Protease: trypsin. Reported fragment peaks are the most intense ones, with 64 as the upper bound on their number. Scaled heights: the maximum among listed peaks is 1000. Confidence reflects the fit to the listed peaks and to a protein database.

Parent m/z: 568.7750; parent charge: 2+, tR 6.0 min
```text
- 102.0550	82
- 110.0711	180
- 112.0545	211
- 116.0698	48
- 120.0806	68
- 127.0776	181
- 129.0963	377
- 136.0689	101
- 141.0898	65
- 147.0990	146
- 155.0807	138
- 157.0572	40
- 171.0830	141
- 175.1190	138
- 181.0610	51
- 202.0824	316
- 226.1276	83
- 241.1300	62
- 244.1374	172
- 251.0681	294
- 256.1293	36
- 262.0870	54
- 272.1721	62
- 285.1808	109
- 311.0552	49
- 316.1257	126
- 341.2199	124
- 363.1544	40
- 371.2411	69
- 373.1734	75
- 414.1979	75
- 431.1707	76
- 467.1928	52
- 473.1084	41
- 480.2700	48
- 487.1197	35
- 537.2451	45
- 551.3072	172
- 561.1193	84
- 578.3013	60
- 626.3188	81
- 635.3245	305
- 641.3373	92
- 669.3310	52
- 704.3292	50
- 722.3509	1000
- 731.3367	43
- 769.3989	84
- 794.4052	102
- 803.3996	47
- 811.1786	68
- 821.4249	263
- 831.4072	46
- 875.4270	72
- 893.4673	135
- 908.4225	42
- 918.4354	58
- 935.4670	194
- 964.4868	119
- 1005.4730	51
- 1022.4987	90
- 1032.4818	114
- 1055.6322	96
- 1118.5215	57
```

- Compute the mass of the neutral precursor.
  Using (m/z − 1.00728) × 2, the mass is 1135.535 Da.

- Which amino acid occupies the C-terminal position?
  Arginine (R).

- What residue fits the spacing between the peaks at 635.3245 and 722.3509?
  The gap comes to 87.0264. The residue that fits is serine (S), residue mass 87.0320.

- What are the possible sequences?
  NSNVSGGQAFR
Chance of being right: 99%

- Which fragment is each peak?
  120.0806  imm F
175.1190  y1
202.0824  b2
316.1257  b3
578.3013  y5
635.3245  y6
722.3509  y7
821.4249  y8
918.4354  y9-17
935.4670  y9
1005.4730  y10-17
1022.4987  y10

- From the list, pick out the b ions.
  b2 and b3.

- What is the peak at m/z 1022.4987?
  The ion y10 accounts for m/z 1022.4987: the last 10 residues (SNVSGGQAFR), charge 1+.